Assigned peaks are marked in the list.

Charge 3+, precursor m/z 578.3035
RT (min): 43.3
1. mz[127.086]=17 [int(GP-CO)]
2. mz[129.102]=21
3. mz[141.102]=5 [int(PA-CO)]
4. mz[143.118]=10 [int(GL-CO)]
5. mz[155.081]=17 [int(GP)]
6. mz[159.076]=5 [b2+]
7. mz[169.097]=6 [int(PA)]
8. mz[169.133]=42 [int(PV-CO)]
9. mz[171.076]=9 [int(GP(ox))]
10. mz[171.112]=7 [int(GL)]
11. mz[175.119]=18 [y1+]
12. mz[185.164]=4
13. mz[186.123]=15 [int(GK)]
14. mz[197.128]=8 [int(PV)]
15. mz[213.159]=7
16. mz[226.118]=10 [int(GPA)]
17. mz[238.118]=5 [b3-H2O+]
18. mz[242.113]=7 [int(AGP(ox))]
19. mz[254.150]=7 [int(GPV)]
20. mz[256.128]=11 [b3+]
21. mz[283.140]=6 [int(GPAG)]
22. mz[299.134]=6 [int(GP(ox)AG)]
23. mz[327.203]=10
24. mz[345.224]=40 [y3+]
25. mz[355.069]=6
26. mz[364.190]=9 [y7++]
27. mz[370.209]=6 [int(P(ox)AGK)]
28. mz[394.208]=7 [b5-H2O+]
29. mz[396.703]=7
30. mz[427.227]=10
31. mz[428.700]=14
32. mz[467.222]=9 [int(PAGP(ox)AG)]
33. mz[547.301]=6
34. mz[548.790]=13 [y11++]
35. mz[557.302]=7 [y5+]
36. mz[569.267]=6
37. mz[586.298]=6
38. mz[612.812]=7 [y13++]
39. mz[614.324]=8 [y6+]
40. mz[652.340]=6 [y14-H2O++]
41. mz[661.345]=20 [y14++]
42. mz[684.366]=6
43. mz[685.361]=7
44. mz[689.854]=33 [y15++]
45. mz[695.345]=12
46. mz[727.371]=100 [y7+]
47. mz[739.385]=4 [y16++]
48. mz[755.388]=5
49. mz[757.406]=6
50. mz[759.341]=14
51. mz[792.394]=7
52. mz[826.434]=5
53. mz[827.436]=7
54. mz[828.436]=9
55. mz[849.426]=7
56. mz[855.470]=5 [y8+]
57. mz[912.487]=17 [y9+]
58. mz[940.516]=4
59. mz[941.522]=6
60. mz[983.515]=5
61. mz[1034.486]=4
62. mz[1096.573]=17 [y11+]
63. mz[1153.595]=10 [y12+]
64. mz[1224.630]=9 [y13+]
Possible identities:
  TGPVGPAGP(ox)AGKP(ox)GPDGLR	medium
Measured neutral mass: 1731.889 Da

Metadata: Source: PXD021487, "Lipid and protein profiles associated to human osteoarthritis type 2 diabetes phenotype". Material from Homo sapiens was analysed. Human articular cartilage from osteoarthritis patients with or without type 2 diabetes was profiled to find protein (and lipid) differences linked to the metabolic osteoarthritis/diabetes phenotype. The proteomic part uses label-free shotgun LC-MS/MS of cartilage digests. Conditions of this sample: material: cartilage tissue; clinical group: osteoarthritis; extract: tryptic peptide digest. For digestion, trypsin was used. Acquisition: HCD on Q Exactive.